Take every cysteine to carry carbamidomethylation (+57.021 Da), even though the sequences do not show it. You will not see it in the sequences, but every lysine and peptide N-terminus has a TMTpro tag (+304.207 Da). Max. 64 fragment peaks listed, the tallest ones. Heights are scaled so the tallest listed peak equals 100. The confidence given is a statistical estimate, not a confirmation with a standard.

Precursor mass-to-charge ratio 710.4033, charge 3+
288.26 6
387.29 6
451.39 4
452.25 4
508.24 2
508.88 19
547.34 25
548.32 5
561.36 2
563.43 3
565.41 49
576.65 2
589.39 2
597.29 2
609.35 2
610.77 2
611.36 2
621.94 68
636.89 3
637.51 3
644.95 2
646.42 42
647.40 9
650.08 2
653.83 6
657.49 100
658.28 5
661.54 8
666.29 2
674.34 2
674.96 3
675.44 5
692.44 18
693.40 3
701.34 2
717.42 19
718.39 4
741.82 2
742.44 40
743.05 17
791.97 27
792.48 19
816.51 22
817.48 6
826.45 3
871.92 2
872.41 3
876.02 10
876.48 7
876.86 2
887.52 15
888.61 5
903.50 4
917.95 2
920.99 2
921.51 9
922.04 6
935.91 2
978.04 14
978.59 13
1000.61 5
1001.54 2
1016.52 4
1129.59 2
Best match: EDADPALLLAVAVCVIR
Estimated confidence: high, 99%
PTMs: only the fixed ones
Explained intensity: 74%
Bond coverage: 11 of 16
Protein match: Tubby C 2 family protein (KY5_4141c, A0A291QBS7)
Position in protein: 139-155
Protein's organism: Streptomyces formicae
Stretches of unproven order: E1-A6
Interpreted peaks: 288.26 -> y2, 387.29 -> y3, 508.88 -> b7^2+, 547.34 -> y4, 548.32 -> y4 M+1, 565.41 -> b8^2+, 621.94 -> b9^2+, 646.42 -> y5, 647.40 -> y5 M+1, 657.49 -> b10^2+, 717.42 -> y6, 718.39 -> y6 M+1, 742.44 -> b12^2+, 791.97 -> b13^2+, 816.51 -> y7, 817.48 -> y7 M+1, 887.52 -> y8, 888.61 -> y8 M+1, 903.50 -> b6, 921.51 -> b15^2+, 978.04 -> b16^2+, 1000.61 -> y9, 1001.54 -> y9 M+1, 1016.52 -> b7, 1129.59 -> b8

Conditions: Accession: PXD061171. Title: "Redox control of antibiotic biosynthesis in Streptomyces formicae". Species: Streptomyces formicae. Sample details: material: whole-cell biomass; medium: SFM agar; time: 5 days growth. Digestion of the proteins employed trypsin. Spectra from Orbitrap Eclipse, fragmentation method CID. Fragment tolerance: 0.5 m/z.